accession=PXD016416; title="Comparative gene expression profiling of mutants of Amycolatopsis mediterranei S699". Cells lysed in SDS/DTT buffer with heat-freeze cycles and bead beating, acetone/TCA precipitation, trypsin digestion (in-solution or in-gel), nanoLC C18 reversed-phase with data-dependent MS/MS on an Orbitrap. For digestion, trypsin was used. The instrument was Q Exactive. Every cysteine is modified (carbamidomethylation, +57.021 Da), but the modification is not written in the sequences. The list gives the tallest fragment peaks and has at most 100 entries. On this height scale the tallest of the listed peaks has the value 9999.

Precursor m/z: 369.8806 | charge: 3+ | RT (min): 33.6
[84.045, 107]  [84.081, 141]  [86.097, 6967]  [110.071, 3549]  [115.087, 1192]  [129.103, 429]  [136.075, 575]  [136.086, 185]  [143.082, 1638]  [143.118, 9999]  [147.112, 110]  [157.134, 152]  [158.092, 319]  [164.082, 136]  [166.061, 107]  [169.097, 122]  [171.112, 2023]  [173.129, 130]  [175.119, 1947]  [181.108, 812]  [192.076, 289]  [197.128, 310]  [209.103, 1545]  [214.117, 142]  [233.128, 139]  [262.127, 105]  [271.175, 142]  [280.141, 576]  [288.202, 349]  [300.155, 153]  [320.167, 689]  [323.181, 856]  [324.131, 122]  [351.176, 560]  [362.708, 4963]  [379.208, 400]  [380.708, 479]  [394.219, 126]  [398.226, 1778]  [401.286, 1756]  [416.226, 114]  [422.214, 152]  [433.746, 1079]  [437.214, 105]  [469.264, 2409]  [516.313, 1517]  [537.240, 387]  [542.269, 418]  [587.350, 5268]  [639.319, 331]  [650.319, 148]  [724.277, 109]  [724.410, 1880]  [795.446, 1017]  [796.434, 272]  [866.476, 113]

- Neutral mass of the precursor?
  Mass (neutral) 1106.620 Da, computed as (m/z − 1.00728) × 3.

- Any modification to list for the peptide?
  No, there is none to report.

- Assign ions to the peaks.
  y1	175.119
y2	288.202
y3	401.286
y4	516.313
y5	587.350
y6	724.410
y6^2+	362.708
y7	795.446
y7^2+	398.226
y8	866.476
y8^2+	433.746
y9^2+	469.264
b2	171.112
y1-NH3	158.092
y2-NH3	271.175
a2	143.118
internal-AA-CO	115.087
internal-AA	143.082
internal-AH-CO	181.108
internal-AH	209.103
internal-AAA	214.117
internal-AAH	280.141
internal-ADI	300.155
internal-HAD	324.131
internal-AAAH	351.176
internal-HADI	437.214
imm. L/I	86.097
imm. H	110.071

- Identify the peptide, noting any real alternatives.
  - GLAAAHADILR, probability 0.99

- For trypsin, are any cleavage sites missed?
  Count: 0.

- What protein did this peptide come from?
  Dihydroxyacetone kinase, DhaK subunit (RAM_39805, A0A9R0P4X7), residues 18 to 28.

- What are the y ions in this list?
  y1, y2, y3, y4, y5, y6, y7, y8 and y9.

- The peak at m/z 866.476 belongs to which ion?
  Peak at m/z 866.476, assigned y8: the last 8 residues (AAHADILR), charge 1+.